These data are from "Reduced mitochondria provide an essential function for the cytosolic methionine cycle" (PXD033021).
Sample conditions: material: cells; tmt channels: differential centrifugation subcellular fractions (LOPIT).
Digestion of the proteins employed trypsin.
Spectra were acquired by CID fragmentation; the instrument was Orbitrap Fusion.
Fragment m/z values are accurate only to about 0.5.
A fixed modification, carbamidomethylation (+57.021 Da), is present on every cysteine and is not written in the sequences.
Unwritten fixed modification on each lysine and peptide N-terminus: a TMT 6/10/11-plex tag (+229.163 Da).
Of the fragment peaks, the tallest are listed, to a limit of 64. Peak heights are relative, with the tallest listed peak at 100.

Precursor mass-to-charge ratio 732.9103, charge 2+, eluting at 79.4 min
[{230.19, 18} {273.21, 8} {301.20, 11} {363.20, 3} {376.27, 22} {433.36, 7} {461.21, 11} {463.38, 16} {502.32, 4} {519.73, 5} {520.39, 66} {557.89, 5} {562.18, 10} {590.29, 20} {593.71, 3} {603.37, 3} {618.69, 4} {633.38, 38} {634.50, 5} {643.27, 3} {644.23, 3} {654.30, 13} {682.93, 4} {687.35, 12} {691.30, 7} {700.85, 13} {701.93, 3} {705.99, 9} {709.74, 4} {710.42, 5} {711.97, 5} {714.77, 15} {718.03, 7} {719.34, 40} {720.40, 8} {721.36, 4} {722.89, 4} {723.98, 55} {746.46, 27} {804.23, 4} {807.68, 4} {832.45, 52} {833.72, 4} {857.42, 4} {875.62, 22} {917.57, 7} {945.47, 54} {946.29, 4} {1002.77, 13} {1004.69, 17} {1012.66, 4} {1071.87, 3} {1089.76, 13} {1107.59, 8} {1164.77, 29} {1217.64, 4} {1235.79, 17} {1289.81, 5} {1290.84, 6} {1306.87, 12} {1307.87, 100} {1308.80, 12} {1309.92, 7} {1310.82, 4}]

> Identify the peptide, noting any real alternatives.
1. ACEELIGSK 99%

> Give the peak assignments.
376.27 = y1; 463.38 = y2; 520.39 = y3; 633.38 = y4; 746.46 = y5; 875.62 = y6; 1004.69 = y7; 1164.77 = y8; 301.20 = b1; 461.21 = b2; 590.29 = b3; 719.34 = b4; 832.45 = b5; 945.47 = b6; 1002.77 = b7; 1089.76 = b8; 502.32 = y3-18; 273.21 = a1; 433.36 = a2; 562.18 = a3; 691.30 = a4; 917.57 = a6; 723.98 = precursor-18(2+); 634.50 = y4 isotope; 720.40 = b4 isotope; 946.29 = b6 isotope

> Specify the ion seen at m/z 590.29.
The peak at m/z 590.29 is b3: the first 3 residues (ACE), charge 1+.

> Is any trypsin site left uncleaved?
Zero missed sites.

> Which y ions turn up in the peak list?
y1, y2, y3, y4, y5, y6, y7 and y8.